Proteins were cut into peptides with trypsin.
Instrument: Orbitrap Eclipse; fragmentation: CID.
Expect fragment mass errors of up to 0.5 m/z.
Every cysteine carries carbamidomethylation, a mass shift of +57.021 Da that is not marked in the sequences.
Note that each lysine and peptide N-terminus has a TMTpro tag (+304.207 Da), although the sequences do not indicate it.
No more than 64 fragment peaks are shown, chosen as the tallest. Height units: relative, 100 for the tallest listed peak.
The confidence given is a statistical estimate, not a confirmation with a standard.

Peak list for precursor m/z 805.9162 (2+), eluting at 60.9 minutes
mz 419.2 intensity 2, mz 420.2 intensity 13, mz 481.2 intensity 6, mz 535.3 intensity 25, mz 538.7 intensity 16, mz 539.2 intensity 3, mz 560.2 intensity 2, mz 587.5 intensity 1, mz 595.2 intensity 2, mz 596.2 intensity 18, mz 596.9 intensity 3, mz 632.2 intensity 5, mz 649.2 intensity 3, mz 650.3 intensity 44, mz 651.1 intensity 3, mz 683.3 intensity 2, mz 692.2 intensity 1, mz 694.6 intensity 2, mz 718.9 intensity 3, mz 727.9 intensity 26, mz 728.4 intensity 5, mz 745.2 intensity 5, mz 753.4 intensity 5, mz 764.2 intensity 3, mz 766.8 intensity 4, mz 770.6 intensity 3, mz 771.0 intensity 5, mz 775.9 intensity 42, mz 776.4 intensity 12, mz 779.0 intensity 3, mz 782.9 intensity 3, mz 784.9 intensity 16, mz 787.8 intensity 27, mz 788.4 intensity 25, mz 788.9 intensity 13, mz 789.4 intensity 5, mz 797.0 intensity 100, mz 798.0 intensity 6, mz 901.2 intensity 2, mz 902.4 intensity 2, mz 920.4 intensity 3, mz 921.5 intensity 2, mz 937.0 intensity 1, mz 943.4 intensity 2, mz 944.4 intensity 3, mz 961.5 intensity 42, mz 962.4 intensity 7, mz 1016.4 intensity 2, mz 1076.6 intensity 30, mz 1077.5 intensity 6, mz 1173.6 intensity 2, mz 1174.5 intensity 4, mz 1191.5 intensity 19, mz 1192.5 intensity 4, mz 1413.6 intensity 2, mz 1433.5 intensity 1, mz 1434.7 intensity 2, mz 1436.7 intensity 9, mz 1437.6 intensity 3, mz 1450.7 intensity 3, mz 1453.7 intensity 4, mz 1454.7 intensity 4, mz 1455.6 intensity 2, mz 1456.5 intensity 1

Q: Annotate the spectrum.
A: b1+ 420.2, y7++ 481.2, b2+ 535.3, y8++ 538.7, y9++ 596.2, b3-H2O+ 632.2, b3+ 650.3, b3+ iso1 651.1, b9++ 718.9, b4-H2O+ 788.4, p-H2O++ 797.0, y7-NH3+ 944.4, y7+ 961.5, y7+ iso1 962.4, y8+ 1076.6, y8+ iso1 1077.5, y9-H2O+ 1173.6, y9-NH3+ 1174.5, y9+ 1191.5, y9+ iso1 1192.5, b9+ 1436.7, b9+ iso1 1437.6

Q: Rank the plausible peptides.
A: DDDRPLYWAR
Certainty: 98%